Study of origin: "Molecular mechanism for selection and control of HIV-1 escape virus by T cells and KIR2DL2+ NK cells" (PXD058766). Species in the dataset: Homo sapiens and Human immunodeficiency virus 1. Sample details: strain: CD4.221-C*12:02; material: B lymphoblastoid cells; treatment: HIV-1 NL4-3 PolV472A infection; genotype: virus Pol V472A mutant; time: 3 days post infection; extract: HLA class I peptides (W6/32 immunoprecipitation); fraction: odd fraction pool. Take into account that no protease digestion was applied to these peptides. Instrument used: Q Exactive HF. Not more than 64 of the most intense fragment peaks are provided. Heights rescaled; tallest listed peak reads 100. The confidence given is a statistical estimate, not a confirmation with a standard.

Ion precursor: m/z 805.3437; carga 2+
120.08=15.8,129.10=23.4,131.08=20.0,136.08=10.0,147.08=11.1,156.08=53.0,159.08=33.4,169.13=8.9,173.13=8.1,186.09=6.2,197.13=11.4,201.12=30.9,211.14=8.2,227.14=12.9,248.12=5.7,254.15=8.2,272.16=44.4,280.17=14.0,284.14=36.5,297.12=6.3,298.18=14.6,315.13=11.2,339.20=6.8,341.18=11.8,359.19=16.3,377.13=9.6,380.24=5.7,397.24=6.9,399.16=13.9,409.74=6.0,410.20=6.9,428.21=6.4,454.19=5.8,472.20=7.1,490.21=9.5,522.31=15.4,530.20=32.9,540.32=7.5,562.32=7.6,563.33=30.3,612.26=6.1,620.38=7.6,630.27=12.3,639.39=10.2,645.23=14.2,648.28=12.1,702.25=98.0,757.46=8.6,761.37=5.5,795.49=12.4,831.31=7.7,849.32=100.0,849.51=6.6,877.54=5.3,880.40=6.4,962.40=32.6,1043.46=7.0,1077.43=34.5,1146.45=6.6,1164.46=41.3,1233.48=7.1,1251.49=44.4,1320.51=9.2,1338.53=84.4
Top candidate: SAISSSDLFGDMDGAH
Match probability: 0.99
Not ruled out: -
Modifications: none
Mass error: +0.2 ppm
Intensity explained: 72%
Taxon: Homo sapiens
Order taken from the database: S1-A2, G14-A15
Identified fragments: {"immonium F": 120.08, "a2+": 131.08, "y1+": 156.08, "b2+": 159.08, "internal-IS-CO": 173.13, "internal-IS": 201.12, "b3-H2O+": 254.15, "b3+": 272.16, "y3+": 284.14, "b4-H2O+": 341.18, "b4+": 359.19, "internal-SSSD": 377.13, "y4+": 399.16, "b5-H2O+": 428.21, "y5+": 530.20, "b7-H2O+": 630.27, "y6+": 645.23, "b7+": 648.28, "y7+": 702.25, "b8+": 761.37, "y8-H2O+": 831.31, "y8+": 849.32, "y9+": 962.40, "y10+": 1077.43, "y11-H2O+": 1146.45, "y11+": 1164.46, "y12-H2O+": 1233.48, "y12+": 1251.49, "y13-H2O+": 1320.51, "y13+": 1338.53}